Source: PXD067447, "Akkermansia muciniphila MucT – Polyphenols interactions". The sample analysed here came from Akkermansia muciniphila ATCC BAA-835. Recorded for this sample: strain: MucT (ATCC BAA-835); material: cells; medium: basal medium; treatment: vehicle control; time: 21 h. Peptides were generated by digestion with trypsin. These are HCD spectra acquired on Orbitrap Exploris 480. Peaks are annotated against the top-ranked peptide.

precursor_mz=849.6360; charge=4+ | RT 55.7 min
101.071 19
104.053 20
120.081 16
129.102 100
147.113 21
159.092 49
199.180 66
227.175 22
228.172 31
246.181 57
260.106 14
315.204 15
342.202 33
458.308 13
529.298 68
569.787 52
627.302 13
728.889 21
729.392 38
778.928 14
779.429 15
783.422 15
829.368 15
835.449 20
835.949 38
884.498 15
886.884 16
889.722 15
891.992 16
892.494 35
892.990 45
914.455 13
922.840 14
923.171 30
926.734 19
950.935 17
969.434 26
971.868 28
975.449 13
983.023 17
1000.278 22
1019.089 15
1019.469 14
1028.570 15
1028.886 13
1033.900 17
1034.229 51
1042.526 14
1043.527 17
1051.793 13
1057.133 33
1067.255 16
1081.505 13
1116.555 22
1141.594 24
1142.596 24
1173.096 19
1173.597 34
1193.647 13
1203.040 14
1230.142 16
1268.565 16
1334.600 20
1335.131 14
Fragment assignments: 458.308 = y4 | 569.787 = y9^2 | 627.302 = y10^2 | 829.368 = y14^2 | 886.884 = y15^2 | 950.935 = y16^2 | 1203.040 = y20^2 | 1268.565 = y21^2 | 889.722 = y22^3 | 227.175 = b2 | 342.202 = b3 | 199.180 = a2 | 101.071 = imm Q | 104.053 = imm M | 120.081 = imm F
Ranking:
1. ILDMQQMMDEFLKDSAMDDYRMDDIIGR [strong, 90%]
Modified residues: none
Explained intensity: 22%
Backbone bonds with an ion: 11 of 27
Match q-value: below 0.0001
Organism: Akkermansia muciniphila
Residues whose order the peaks leave open: M4-Q6, D9-L12, S15-D18, Y20-D24, I25-R28